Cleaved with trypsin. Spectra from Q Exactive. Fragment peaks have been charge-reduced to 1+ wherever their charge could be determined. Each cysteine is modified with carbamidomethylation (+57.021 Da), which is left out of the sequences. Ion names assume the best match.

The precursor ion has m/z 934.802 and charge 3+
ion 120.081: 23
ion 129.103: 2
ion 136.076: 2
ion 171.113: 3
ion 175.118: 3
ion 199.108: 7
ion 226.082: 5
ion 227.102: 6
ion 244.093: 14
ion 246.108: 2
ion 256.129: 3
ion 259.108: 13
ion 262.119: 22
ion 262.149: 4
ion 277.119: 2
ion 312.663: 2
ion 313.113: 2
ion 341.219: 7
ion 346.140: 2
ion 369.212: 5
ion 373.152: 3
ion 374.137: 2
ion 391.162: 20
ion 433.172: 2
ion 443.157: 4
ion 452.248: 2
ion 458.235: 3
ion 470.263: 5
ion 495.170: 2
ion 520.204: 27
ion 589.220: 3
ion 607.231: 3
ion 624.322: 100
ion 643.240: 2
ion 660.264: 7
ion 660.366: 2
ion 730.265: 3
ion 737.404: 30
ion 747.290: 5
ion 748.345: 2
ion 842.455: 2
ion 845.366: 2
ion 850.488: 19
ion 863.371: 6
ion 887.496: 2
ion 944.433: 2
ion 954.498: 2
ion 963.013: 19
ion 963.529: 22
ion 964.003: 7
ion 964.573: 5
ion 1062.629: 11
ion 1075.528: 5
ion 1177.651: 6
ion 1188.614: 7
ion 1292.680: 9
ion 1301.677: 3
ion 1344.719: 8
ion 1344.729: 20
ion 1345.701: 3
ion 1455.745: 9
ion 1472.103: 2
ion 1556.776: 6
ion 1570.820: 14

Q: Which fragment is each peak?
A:
120.081  imm. F
136.076  imm. Y
171.113  int(GL)
175.118  y_1
199.108  int(PT)
226.082  int(NE-H2O)
244.093  int(NE)
246.108  int(SAS)
256.129  int(PTG)
259.108  b_2-H2O
262.119  int(FN)
262.149  y_2
277.119  b_2
312.663  y_5 2+
369.212  y_6 2+
373.152  b_3-H2O
374.137  b_3-NH3
391.162  b_3
495.170  int(TYDD)
520.204  b_4
589.220  b_5-H2O
607.231  b_5
624.322  y_5
660.264  b_6-H2O
737.404  y_6
747.290  b_7-H2O
850.488  y_7
954.498  y_17-NH3 2+
963.013  y_17 2+
1062.629  y_9
1177.651  y_10
1292.680  y_11
1455.745  y_12
1556.776  y_13

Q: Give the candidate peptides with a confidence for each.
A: (ac)-SFNESASIPTGLTYDDVLIIPQHSR
Reliability: almost certain, 99%
Could also be: none in contention